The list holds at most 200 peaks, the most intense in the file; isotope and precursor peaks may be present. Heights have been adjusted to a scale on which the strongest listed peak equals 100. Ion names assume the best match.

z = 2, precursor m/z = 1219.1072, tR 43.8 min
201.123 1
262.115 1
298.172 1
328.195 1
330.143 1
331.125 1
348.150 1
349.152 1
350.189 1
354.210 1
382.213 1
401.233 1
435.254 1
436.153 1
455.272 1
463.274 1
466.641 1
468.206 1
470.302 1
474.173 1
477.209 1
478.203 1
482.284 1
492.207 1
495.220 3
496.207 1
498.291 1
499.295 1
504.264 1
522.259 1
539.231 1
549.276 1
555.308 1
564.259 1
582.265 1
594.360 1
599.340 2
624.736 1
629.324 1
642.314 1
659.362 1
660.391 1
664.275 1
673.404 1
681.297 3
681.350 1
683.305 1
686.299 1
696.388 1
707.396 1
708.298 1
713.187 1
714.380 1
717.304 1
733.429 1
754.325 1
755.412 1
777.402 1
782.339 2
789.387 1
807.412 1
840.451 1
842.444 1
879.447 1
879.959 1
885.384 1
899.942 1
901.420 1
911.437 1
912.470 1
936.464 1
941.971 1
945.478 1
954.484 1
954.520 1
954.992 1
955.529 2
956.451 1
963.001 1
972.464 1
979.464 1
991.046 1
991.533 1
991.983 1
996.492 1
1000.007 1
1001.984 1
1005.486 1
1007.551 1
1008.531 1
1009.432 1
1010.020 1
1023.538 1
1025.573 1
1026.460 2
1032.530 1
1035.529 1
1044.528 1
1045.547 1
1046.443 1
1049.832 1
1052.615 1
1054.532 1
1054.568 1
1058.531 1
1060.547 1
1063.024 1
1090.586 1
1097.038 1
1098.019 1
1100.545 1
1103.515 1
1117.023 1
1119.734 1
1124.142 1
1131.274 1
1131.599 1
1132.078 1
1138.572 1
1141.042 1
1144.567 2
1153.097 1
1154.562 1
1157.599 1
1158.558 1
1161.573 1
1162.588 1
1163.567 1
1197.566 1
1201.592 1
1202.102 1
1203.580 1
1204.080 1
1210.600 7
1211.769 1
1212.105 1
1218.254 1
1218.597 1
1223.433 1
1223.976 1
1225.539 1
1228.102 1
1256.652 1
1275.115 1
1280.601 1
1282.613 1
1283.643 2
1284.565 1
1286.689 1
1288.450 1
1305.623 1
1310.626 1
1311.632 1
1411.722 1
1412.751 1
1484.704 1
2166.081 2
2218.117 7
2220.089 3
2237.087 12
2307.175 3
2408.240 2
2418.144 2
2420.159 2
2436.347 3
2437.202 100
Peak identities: y3 +QSN = 348.15, y4 +F = 495.22, y5 +W = 681.30, y6 +T = 782.34, y8 +PF = 1026.46, y9 +K = 1154.56, y19 = 2237.09, b2 +LS = 201.12, b3 +P = 298.17, b5 +TV = 498.29, b6 +T = 599.34, b9 +NQL = 954.52, b12 +AEE = 1283.64, b19 = 2218.12, y3-H2O = 330.14, y3-NH3 = 331.13, y4-H2O = 477.21, y5-NH3 = 664.28, y8-NH3 = 1009.43, b10-H2O = 1007.55, b10-NH3 = 1008.53, b17-H2O 2+ = 963.00, b19-H2O 2+ = 1100.55, b20-NH3 2+ = 1144.57, p-NH3 2+ = 1210.60, p = 2437.20, b5 isotope = 499.30
Plausible peptides: {"LSPTVTNQLAEEKPFTWFQSN": 0.99}
Calculated mass: 2436.1961 Da | Precursor mass error: +1.5 ppm | Explained intensity: 62% | Bonds covered: 12 of 20 | Organism: Caulobacter vibrioides | Residues the ladder does not order: L1-S2, T4-V5, N7-L9, A10-E12, P14-F15, S20-N21

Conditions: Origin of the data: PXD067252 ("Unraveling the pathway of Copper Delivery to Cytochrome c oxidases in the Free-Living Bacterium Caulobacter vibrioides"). Material from Caulobacter vibrioides NA1000 was analysed. Recorded for this sample: strain: NA1000; material: whole cells. Peptides were produced with trypsin as the protease. Measurements were performed with timsTOF Pro as the instrument.